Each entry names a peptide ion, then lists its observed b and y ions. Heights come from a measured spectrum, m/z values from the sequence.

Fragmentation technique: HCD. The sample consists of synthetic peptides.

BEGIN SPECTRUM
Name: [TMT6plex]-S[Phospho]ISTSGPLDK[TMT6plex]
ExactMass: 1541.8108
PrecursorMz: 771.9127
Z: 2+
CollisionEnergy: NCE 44
│ m/z │ INTENSITY │ Ion │
│ 376.276 │ 999 │ y1 │
│ 397.169 │ 150 │ b1 │
│ 491.303 │ 210 │ y2 │
│ 604.387 │ 30 │ y3 │
│ 701.440 │ 130 │ y4 │
│ 758.461 │ 110 │ y5 │
│ 845.493 │ 60 │ y6 │
│ 946.541 │ 20 │ y7 │
│ 1033.573 │ 30 │ y8 │
END SPECTRUM

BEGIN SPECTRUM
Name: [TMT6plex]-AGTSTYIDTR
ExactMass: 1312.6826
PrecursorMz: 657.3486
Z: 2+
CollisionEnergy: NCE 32
│ m/z │ INTENSITY │ Ion │
│ 175.119 │ 50 │ y1 │
│ 276.167 │ 999 │ y2 │
│ 301.207 │ 40 │ b1 │
│ 358.229 │ 10 │ b2 │
│ 459.276 │ 20 │ b3 │
│ 546.308 │ 20 │ b4 │
│ 647.356 │ 60 │ b5 │
│ 810.419 │ 80 │ b6 │
│ 855.421 │ 10 │ y7 │
│ 923.504 │ 50 │ b7 │
│ 1013.490 │ 30 │ y9 │
│ 1038.531 │ 569 │ b8 │
│ 1139.578 │ 20 │ b9 │
END SPECTRUM

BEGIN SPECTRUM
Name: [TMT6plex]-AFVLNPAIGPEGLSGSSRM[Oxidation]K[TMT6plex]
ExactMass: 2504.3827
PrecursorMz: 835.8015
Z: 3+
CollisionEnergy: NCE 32
│ m/z │ INTENSITY │ Ion │
│ 301.207 │ 333 │ b1 │
│ 376.276 │ 111 │ y1 │
│ 448.276 │ 333 │ b2 │
│ 547.344 │ 444 │ b3 │
│ 584.321 │ 222 │ y9(2+) │
│ 660.428 │ 444 │ b4 │
│ 697.369 │ 222 │ y11(2+) │
│ 725.880 │ 333 │ y12(2+) │
│ 774.471 │ 999 │ b5 │
│ 782.422 │ 111 │ y13(2+) │
│ 866.467 │ 555 │ y15(2+) │
│ 923.488 │ 111 │ y16(2+) │
│ 942.561 │ 333 │ b7 │
│ 980.030 │ 111 │ y17(2+) │
│ 1055.645 │ 222 │ b8 │
END SPECTRUM

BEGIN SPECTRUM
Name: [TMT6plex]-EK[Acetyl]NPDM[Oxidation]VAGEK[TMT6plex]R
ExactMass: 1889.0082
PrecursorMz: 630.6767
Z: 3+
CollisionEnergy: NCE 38
│ m/z │ INTENSITY │ Ion │
│ 175.119 │ 410 │ y1 │
│ 266.692 │ 679 │ y2(2+) │
│ 331.213 │ 140 │ y3(2+) │
│ 359.213 │ 300 │ b1 │
│ 359.724 │ 50 │ y4(2+) │
│ 395.243 │ 130 │ y5(2+) │
│ 428.224 │ 130 │ b5(2+) │
│ 444.777 │ 130 │ y6(2+) │
│ 501.742 │ 90 │ b6(2+) │
│ 518.295 │ 470 │ y7(2+) │
│ 529.318 │ 340 │ b2 │
│ 532.377 │ 110 │ y2 │
│ 624.334 │ 110 │ y9(2+) │
│ 643.361 │ 999 │ b3 │
│ 718.441 │ 110 │ y4 │
│ 740.414 │ 90 │ b4 │
│ 766.409 │ 60 │ y11(2+) │
│ 789.478 │ 180 │ y5 │
│ 855.441 │ 999 │ b5 │
│ 858.456 │ 90 │ b11(2+) │
│ 1002.476 │ 70 │ b6 │
END SPECTRUM

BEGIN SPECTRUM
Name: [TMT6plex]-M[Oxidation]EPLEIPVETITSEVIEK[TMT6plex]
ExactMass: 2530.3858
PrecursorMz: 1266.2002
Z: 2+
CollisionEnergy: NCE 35
│ m/z │ INTENSITY │ Ion │
│ 376.276 │ 360 │ y1 │
│ 377.206 │ 100 │ b1 │
│ 505.318 │ 270 │ y2 │
│ 506.248 │ 250 │ b2 │
│ 603.301 │ 10 │ b3 │
│ 618.402 │ 220 │ y3 │
│ 689.387 │ 10 │ y10(2+) │
│ 716.385 │ 80 │ b4 │
│ 717.471 │ 170 │ y4 │
│ 845.428 │ 440 │ b5 │
│ 933.545 │ 130 │ y6 │
│ 958.512 │ 460 │ b6 │
│ 1013.580 │ 20 │ y16(2+) │
│ 1034.593 │ 220 │ y7 │
│ 1147.677 │ 80 │ y8 │
│ 1154.633 │ 30 │ b8 │
│ 1248.725 │ 160 │ y9 │
│ 1283.675 │ 50 │ b9 │
│ 1377.767 │ 110 │ y10 │
│ 1384.723 │ 30 │ b10 │
│ 1476.836 │ 60 │ y11 │
│ 1497.807 │ 20 │ b11 │
│ 1573.889 │ 999 │ y12 │
│ 1686.973 │ 140 │ y13 │
│ 1814.929 │ 20 │ b14 │
│ 1816.015 │ 50 │ y14 │
│ 1913.998 │ 20 │ b15 │
│ 1929.099 │ 20 │ y15 │
END SPECTRUM

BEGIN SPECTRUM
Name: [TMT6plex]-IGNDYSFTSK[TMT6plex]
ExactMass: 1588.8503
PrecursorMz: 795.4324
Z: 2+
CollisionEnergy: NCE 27
│ m/z │ INTENSITY │ Ion │
│ 343.254 │ 500 │ b1 │
│ 376.276 │ 190 │ y1 │
│ 400.276 │ 110 │ b2 │
│ 463.308 │ 200 │ y2 │
│ 514.319 │ 90 │ b3 │
│ 564.355 │ 170 │ y3 │
│ 629.346 │ 999 │ b4 │
│ 711.424 │ 120 │ y4 │
│ 792.409 │ 140 │ b5 │
│ 798.456 │ 220 │ y5 │
│ 879.441 │ 100 │ b6 │
│ 961.519 │ 619 │ y6 │
│ 1026.509 │ 80 │ b7 │
│ 1076.546 │ 80 │ y7 │
│ 1127.557 │ 60 │ b8 │
│ 1190.589 │ 40 │ y8 │
│ 1214.589 │ 40 │ b9 │
│ 1247.611 │ 270 │ y9 │
END SPECTRUM

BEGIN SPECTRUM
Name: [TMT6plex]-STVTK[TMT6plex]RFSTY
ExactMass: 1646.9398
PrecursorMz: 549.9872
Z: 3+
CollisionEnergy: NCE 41
│ m/z │ INTENSITY │ Ion │
│ 182.081 │ 519 │ y1 │
│ 283.129 │ 272 │ y2 │
│ 317.202 │ 311 │ b1 │
│ 370.161 │ 26 │ y3 │
│ 418.250 │ 999 │ b2 │
│ 488.316 │ 739 │ b5(2+) │
│ 515.798 │ 78 │ y6(2+) │
│ 517.229 │ 39 │ y4 │
│ 517.318 │ 610 │ b3 │
│ 566.322 │ 104 │ y7(2+) │
│ 615.856 │ 169 │ y8(2+) │
│ 618.366 │ 272 │ b4 │
│ 666.380 │ 415 │ y9(2+) │
│ 673.330 │ 91 │ y5 │
│ 1131.636 │ 78 │ y7 │
│ 1331.752 │ 39 │ y9 │
END SPECTRUM

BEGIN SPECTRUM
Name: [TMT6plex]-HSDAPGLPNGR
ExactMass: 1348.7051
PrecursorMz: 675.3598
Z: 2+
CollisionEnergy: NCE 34
│ m/z │ INTENSITY │ Ion │
│ 175.119 │ 90 │ y1 │
│ 232.140 │ 40 │ y2 │
│ 367.229 │ 330 │ b1 │
│ 397.703 │ 50 │ b6(2+) │
│ 443.236 │ 160 │ y4 │
│ 454.261 │ 100 │ b2 │
│ 556.320 │ 10 │ y5 │
│ 569.288 │ 999 │ b3 │
│ 588.304 │ 10 │ b10(2+) │
│ 613.342 │ 40 │ y6 │
│ 640.325 │ 240 │ b4 │
│ 710.394 │ 270 │ y7 │
│ 737.378 │ 20 │ b5 │
│ 781.432 │ 989 │ y8 │
│ 794.399 │ 90 │ b6 │
│ 896.458 │ 90 │ y9 │
│ 907.484 │ 320 │ b7 │
│ 983.490 │ 320 │ y10 │
│ 1175.601 │ 50 │ b10 │
END SPECTRUM

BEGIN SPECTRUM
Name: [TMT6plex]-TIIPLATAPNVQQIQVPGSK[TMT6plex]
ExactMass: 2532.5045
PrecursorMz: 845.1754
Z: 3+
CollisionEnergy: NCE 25
│ m/z │ INTENSITY │ Ion │
│ 309.195 │ 21 │ y4(2+) │
│ 376.276 │ 42 │ y1 │
│ 557.386 │ 146 │ b3 │
│ 617.382 │ 999 │ y4 │
│ 716.450 │ 146 │ y5 │
│ 762.441 │ 83 │ y12(2+) │
│ 767.523 │ 42 │ b5 │
│ 939.608 │ 83 │ b7 │
│ 957.593 │ 83 │ y7 │
│ 1010.645 │ 395 │ b8 │
│ 1085.652 │ 42 │ y8 │
│ 1213.710 │ 21 │ y9 │
│ 1221.740 │ 21 │ b10 │
│ 1320.809 │ 83 │ b11 │
│ 1448.867 │ 42 │ b12 │
END SPECTRUM

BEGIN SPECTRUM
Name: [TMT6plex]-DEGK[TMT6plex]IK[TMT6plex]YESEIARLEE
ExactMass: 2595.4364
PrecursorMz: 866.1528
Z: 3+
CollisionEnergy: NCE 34
│ m/z │ INTENSITY │ Ion │
│ 148.060 │ 110 │ y1 │
│ 277.103 │ 70 │ y2 │
│ 345.197 │ 999 │ b1 │
│ 444.763 │ 70 │ b4(2+) │
│ 474.240 │ 310 │ b2 │
│ 501.305 │ 120 │ b5(2+) │
│ 531.261 │ 70 │ b3 │
│ 546.288 │ 140 │ y4 │
│ 617.325 │ 130 │ y5 │
│ 679.934 │ 240 │ b6(2+) │
│ 730.409 │ 490 │ y6 │
│ 761.466 │ 110 │ b7(2+) │
│ 798.428 │ 140 │ y11(2+) │
│ 825.987 │ 330 │ b8(2+) │
│ 854.970 │ 100 │ y12(2+) │
│ 859.452 │ 80 │ y7 │
│ 869.503 │ 70 │ b9(2+) │
│ 888.519 │ 150 │ b4 │
│ 934.024 │ 400 │ b10(2+) │
│ 946.484 │ 440 │ y8 │
│ 990.566 │ 100 │ b11(2+) │
│ 1001.603 │ 100 │ b5 │
│ 1026.085 │ 230 │ b12(2+) │
│ 1033.599 │ 70 │ y13(2+) │
│ 1062.109 │ 120 │ y14(2+) │
│ 1075.527 │ 140 │ y9 │
│ 1126.631 │ 260 │ y15(2+) │
│ 1238.590 │ 160 │ y10 │
│ 1595.848 │ 80 │ y11 │
END SPECTRUM

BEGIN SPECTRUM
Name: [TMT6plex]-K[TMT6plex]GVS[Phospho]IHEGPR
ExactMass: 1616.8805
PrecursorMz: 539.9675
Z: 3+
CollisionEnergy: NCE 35
│ m/z │ INTENSITY │ Ion │
│ 175.119 │ 749 │ y1 │
│ 272.172 │ 170 │ y2 │
│ 294.218 │ 150 │ b1(2+) │
│ 298.151 │ 50 │ y5(2+) │
│ 322.728 │ 180 │ b2(2+) │
│ 329.193 │ 999 │ y3 │
│ 372.263 │ 440 │ b3(2+) │
│ 458.236 │ 150 │ y4 │
│ 580.833 │ 70 │ b6(2+) │
│ 595.295 │ 180 │ y5 │
│ 645.355 │ 130 │ b7(2+) │
│ 708.379 │ 230 │ y6 │
END SPECTRUM

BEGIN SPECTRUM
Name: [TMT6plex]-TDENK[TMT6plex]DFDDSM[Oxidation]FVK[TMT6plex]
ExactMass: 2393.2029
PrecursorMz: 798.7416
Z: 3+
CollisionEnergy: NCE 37
│ m/z │ INTENSITY │ Ion │
│ 331.218 │ 150 │ b1 │
│ 376.276 │ 749 │ y1 │
│ 446.245 │ 490 │ b2 │
│ 475.344 │ 290 │ y2 │
│ 523.798 │ 100 │ b5(2+) │
│ 575.287 │ 180 │ b3 │
│ 581.311 │ 999 │ b6(2+) │
│ 622.413 │ 300 │ y3 │
│ 654.845 │ 80 │ b7(2+) │
│ 689.330 │ 120 │ b4 │
│ 712.359 │ 789 │ b8(2+) │
│ 769.872 │ 969 │ b9(2+) │
│ 813.388 │ 300 │ b10(2+) │
│ 853.447 │ 20 │ y10(2+) │
│ 856.480 │ 80 │ y5 │
│ 886.906 │ 40 │ b11(2+) │
│ 960.440 │ 40 │ b12(2+) │
│ 971.507 │ 50 │ y6 │
│ 974.990 │ 20 │ y12(2+) │
│ 1009.974 │ 30 │ b13(2+) │
│ 1086.534 │ 230 │ y7 │
│ 1161.615 │ 70 │ b6 │
│ 1538.738 │ 60 │ b9 │
END SPECTRUM